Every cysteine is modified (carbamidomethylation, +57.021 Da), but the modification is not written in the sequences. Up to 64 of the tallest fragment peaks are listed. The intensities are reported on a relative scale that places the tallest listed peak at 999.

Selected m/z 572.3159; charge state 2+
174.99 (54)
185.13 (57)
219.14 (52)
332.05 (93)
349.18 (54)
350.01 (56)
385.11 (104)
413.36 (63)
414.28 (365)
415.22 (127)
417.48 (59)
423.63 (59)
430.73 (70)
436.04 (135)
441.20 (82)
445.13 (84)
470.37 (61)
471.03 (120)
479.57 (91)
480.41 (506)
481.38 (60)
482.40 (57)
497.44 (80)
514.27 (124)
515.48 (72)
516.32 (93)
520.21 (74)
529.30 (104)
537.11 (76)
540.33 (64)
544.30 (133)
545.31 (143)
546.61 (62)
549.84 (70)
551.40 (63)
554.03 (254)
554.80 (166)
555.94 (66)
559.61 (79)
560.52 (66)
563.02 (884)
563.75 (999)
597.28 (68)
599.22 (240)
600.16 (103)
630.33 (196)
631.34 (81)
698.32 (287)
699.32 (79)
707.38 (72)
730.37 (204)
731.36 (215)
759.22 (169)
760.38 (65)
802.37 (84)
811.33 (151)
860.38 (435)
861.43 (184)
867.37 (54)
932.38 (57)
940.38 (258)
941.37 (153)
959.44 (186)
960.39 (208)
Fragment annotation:
| m/z | ion |
|---|---|
| 563.75 | precursor-H2O(2+) |
| 480.41 | y9(2+) |
| 860.38 | y8 |
| 414.28 | y4 |
| 730.37 | b7 |
| 630.33 | y6 |
| 959.44 | y9 |
| 861.43 | y8 13C |
| 759.22 | y7 |
| 415.22 | y4 13C |
| 514.27 | b5 |
| 385.11 | b4 |
| 529.30 | y5 |
| 631.34 | y6 13C |
| 430.73 | y8(2+) |
| 597.28 | b6-H2O |
| 760.38 | y7 13C |
| 185.13 | b2 |
Proposed sequence: LAVTETDPGLK
Estimated probability: 99%
Modifications: none
Chemical formula: C50H86N12O18
Theoretical neutral mass: 1142.6183 Da
Precursor error: -0.9 ppm
Matched intensity: 42%
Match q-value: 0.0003
Protein match: Elongation factor P (KP509_24G041300, A0A8T2RU18)
Taxon: Ceratopteris richardii
Residues whose order the peaks leave open: L1-A2, P8-K11

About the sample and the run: Species of origin: Ceratopteris richardii. Sample conditions: run type: fraction series; material: frond extract; extract: native extract, size exclusion chromatography. Peptides were produced with trypsin as the protease. Instrument | Orbitrap Fusion. Low-resolution MS/MS; allow 0.5 m/z on fragment masses.